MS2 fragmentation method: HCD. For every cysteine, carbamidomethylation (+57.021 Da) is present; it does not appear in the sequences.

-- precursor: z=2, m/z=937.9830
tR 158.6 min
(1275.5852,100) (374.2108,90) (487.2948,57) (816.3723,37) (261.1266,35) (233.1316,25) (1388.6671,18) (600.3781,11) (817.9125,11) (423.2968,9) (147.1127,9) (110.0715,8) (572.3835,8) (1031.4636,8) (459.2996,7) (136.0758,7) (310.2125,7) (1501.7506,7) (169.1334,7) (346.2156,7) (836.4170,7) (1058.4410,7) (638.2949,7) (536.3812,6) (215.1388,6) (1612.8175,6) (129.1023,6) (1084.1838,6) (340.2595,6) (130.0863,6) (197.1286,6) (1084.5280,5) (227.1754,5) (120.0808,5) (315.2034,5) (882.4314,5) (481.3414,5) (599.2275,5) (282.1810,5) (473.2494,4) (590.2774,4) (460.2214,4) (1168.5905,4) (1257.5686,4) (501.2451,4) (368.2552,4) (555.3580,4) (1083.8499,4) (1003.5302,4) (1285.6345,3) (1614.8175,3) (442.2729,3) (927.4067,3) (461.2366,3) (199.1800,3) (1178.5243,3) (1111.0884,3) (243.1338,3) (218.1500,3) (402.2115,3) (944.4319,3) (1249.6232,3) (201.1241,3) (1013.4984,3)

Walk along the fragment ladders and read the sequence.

Precursor neutral mass is 1873.951 Da (m/z 937.9830, charge state 2+).

y series, reading in from the C-terminus, initial value water plus a proton (19.018):
y1 147.1127: +128.0949 = K
y2 218.1500: +71.0373 = A
y4 461.2366: +243.0866 = a gap that may be D + Q, or E + N, or G + W (this step gives no order)
y5 590.2774: +129.0408 = E
y7 816.3723: +226.0949 = a gap that may be E + P (this step gives no order)
y8 944.4319: +128.0596 = Q
y9 1031.4636: +87.0317 = S
y10 1178.5243: +147.0607 = F
y11 1275.5852: +97.0609 = P
y12 1388.6671: +113.0819 = L/I
y13 1501.7506: +113.0835 = L/I
Last y -> MH+ (whole peptide): 373.21 = residues not identified by this step

The b ions, taken from the N-terminus, build up from a proton (1.007):
b2 261.1266: +260.1193 = a gap that may be L/I + M(+15.99), or P + Y (this step gives no order)
b3 374.2108: +113.0842 = L/I
b4 487.2948: +113.0840 = L/I
b5 600.3781: +113.0833 = L/I

Sequence with mass gaps: [260.1193]LLLPFSQ[226.0949]E[243.0866]AK. Mass does not tell L from I, so L stands for either.

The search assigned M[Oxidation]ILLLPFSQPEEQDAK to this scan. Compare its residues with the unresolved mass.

- M[Oxidation]I: calculated 260.119, observed 260.1193
- PE: calculated 226.095, observed 226.0949
- QD: calculated 243.086, observed 243.0866
Peptide mass: 1873.950 Da (calculated).

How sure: 99%
Ion assignments: 147.1127 [y1+] | 218.1500 [y2+] | 461.2366 [y4+] | 590.2774 [y5+] | 816.3723 [y7+] | 944.4319 [y8+] | 1031.4636 [y9+] | 1178.5243 [y10+] | 1275.5852 [y11+] | 638.2949 [y11++] | 1388.6671 [y12+] | 1501.7506 [y13+] | 261.1266 [b2+] | 374.2108 [b3+] | 487.2948 [b4+] | 600.3781 [b5+] | 129.1023 [y1-H2O+] | 130.0863 [y1-NH3+] | 201.1241 [y2-NH3+] | 927.4067 [y8-NH3+] | 1257.5686 [y11-H2O+] | 197.1286 [b2-CH4SO+] | 310.2125 [b3-CH4SO+] | 423.2968 [b4-CH4SO+] | 536.3812 [b5-CH4SO+] | 233.1316 [a2+] | 346.2156 [a3+] | 459.2996 [a4+] | 572.3835 [a5+] | 199.1800 [int IL-CO] | 227.1754 [int IL] | 340.2595 [int ILL] | 460.2214 [int PFSQ] | 599.2275 [int PEEQD] | 120.0808 [imm F]